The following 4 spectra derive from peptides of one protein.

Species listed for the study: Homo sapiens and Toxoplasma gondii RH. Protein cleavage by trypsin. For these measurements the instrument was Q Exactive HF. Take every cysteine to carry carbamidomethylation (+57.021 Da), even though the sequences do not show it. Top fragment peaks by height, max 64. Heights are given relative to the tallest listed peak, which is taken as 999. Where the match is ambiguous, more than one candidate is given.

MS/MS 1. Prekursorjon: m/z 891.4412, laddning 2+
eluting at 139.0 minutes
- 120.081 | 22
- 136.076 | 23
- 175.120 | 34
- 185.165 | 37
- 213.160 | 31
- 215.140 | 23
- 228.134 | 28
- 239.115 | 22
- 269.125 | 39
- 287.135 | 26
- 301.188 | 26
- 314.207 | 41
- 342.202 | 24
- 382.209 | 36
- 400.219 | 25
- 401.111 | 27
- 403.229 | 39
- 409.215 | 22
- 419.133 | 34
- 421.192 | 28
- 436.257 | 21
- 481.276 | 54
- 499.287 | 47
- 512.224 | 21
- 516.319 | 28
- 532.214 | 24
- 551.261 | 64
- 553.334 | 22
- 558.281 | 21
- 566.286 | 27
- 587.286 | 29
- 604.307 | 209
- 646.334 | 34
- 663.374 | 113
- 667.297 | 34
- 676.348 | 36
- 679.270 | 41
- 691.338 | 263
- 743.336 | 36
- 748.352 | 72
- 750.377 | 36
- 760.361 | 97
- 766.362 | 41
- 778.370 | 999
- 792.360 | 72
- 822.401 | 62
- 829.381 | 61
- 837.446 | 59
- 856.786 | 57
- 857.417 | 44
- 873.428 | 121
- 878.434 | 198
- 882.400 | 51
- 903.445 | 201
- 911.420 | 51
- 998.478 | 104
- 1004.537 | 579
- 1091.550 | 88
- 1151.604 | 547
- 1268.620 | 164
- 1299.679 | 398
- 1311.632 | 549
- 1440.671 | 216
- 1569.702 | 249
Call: VLEECFLLSSPASSSR
ID confidence: 99%
What each peak is:
| m/z | ion |
|---|---|
| 778.370 | y8 |
| 1004.537 | y10 |
| 1311.632 | y12 |
| 1151.604 | y11 |
| 691.338 | y7 |
| 1569.702 | y14 |
| 1440.671 | y13 |
| 604.307 | y6 |
| 873.428 | b7-18 |
| 760.361 | y8-18 |
| 1091.550 | b9 |
| 314.207 | a3 |
| 185.165 | a2 |
| 175.120 | y1 |
| 213.160 | b2 |
| 587.286 | y6-17 |
| 421.192 | int. CFL |
| 342.202 | b3 |
| 120.081 | immonium F |

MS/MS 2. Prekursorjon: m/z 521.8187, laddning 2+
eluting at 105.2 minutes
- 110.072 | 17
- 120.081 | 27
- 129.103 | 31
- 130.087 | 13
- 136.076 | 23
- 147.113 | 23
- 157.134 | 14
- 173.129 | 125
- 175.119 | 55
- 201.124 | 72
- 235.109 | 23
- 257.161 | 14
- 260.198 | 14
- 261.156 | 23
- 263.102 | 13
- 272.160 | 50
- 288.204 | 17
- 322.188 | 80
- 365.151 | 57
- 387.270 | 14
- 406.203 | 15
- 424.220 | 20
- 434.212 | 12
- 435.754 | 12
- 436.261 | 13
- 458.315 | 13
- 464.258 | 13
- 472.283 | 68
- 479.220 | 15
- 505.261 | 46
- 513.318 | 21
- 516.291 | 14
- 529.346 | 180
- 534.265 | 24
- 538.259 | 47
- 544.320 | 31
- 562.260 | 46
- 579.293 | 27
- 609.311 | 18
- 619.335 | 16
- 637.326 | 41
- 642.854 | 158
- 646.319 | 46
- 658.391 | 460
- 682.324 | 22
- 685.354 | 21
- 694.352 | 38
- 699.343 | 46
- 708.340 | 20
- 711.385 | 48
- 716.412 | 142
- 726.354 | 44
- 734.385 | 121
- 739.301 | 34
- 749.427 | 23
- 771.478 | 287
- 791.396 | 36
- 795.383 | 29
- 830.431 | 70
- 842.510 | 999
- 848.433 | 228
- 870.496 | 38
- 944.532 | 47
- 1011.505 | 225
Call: SIAIEAAIVR
ID confidence: 99%
What each peak is:
| m/z | ion |
|---|---|
| 842.510 | y8 |
| 658.391 | y6 |
| 771.478 | y7 |
| 529.346 | y5 |
| 173.129 | a2 |
| 201.124 | b2 |
| 175.119 | y1 |
| 272.160 | b3 |
| 387.270 | y3 |
| 257.161 | y2-17 |
| 458.315 | y4 |
Apparently also in the isolation window: QIHAEFTPVTDFR, 3+, precursor 520.93. Ions: y2 322.188, y4 538.259, b5 579.293, b6 726.354, y6 734.385

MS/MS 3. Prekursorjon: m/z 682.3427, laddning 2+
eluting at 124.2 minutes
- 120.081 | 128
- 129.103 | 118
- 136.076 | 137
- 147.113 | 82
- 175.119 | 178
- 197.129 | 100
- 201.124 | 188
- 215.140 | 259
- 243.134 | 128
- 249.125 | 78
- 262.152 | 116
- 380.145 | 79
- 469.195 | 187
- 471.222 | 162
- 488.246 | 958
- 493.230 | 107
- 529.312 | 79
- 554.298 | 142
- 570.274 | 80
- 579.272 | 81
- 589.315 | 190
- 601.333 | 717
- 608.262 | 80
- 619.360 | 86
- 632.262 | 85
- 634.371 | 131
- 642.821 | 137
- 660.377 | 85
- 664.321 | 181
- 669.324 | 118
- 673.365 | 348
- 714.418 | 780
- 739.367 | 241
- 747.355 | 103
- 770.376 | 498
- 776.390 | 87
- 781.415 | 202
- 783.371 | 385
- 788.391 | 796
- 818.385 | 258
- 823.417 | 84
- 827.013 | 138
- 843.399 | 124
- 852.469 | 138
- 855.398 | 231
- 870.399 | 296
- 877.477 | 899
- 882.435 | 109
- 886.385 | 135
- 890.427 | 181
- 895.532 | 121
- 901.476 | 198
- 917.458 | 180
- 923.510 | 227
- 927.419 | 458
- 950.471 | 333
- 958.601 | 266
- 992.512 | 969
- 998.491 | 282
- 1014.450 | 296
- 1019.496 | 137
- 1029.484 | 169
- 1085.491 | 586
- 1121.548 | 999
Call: ELEDYLLPESR
ID confidence: 99%
What each peak is:
| m/z | ion |
|---|---|
| 1121.548 | y9 |
| 992.512 | y8 |
| 488.246 | y4 |
| 877.477 | y7 |
| 714.418 | y6 |
| 601.333 | y5 |
| 215.140 | a2 |
| 469.195 | b4-18 |
| 175.119 | y1 |
| 471.222 | y4-17 |
| 136.076 | immonium Y |
| 243.134 | b2 |
| 262.152 | y2 |
| 632.262 | b5-18 |

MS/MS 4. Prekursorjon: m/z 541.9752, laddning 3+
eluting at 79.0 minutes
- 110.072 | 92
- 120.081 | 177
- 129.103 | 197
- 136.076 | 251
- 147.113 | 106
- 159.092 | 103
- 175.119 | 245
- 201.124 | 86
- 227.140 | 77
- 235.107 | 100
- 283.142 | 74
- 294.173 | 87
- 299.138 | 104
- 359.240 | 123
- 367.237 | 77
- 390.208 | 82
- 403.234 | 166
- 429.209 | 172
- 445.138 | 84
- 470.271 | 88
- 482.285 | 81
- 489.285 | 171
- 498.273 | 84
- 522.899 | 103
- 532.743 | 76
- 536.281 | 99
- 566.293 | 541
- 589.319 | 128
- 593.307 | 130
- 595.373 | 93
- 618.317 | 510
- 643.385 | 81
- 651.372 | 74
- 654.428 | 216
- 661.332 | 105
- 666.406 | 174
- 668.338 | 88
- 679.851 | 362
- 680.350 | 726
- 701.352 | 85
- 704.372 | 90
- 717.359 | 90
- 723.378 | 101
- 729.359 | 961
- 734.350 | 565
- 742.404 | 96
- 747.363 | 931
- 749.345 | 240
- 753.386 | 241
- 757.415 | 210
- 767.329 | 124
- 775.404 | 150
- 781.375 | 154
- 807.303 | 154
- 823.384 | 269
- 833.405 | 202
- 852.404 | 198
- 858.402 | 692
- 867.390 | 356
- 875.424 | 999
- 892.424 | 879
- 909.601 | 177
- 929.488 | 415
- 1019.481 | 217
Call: IKIPTPVQEEVQSR
ID confidence: 99%
What each peak is:
| m/z | ion |
|---|---|
| 875.424 | y7 |
| 729.359 | y6-18 |
| 747.363 | y6 |
| 858.402 | y7-17 |
| 618.317 | y5 |
| 175.119 | y1 |
| 429.209 | y7-18(2+) |
| 489.285 | y4 |
| 536.281 | y9(2+) |
| 390.208 | y3 |

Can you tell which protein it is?
Cullin family protein (BN1205_083170, B9QE00, Toxoplasma gondii).

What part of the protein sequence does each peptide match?
ELEDYLLPESR (251-261), VLEECFLLSSPASSSR (433-448), IKIPTPVQEEVQSR (828-841), SIAIEAAIVR (849-858).

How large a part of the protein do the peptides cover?
They account for 51 of the protein's 916 residues (6%).